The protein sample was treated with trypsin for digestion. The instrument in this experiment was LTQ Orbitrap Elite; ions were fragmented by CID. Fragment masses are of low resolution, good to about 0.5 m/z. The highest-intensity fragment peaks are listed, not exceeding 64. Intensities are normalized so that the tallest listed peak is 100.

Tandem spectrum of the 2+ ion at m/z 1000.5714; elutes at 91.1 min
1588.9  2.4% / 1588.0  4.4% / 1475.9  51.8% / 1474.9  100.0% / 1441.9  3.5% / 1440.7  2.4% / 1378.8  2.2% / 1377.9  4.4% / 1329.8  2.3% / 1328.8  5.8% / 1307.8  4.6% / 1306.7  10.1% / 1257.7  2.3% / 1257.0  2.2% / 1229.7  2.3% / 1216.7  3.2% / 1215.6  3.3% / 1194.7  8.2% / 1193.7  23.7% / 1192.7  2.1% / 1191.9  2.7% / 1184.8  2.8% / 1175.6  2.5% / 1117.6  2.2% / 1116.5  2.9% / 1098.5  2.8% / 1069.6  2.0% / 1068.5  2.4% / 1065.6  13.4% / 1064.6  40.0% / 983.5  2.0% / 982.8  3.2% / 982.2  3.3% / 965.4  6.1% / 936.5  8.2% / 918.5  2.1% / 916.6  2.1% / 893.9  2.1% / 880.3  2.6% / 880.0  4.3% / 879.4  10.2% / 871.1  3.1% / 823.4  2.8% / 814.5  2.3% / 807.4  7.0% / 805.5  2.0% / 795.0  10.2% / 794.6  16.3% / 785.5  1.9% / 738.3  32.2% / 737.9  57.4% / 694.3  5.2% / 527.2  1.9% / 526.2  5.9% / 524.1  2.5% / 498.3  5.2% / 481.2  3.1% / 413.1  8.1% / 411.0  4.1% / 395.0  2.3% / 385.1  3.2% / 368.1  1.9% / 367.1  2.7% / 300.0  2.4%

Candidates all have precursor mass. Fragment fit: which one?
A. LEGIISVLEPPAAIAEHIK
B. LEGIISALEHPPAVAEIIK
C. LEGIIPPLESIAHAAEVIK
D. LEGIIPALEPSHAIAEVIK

Result: D, LEGIIPALEPSHAIAEVIK. Counting the matched b and y ions gives 12 for A, 13 for B, 11 for C and 20 for D.

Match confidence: very strong, 99%
Fragment annotation:
  300.0 b3
  385.1 a4
  413.1 b4
  498.3 a5
  526.2 b5
  527.2 b5+i
  694.3 b7
  737.9 y14²⁺
  794.6 y15²⁺
  807.4 b8
  879.4 y17²⁺
  918.5 b9-H2O
  936.5 b9
  1064.6 y10
  1065.6 y10+i
  1175.6 y11-H2O
  1193.7 y11
  1194.7 y11+i
  1229.7 a12
  1257.7 b12
  1306.7 y12
  1307.8 y12+i
  1328.8 b13
  1329.8 b13+i
  1377.9 y13
  1378.8 y13+i
  1441.9 b14
  1474.9 y14
  1475.9 y14+i
  1588.0 y15
  1588.9 y15+i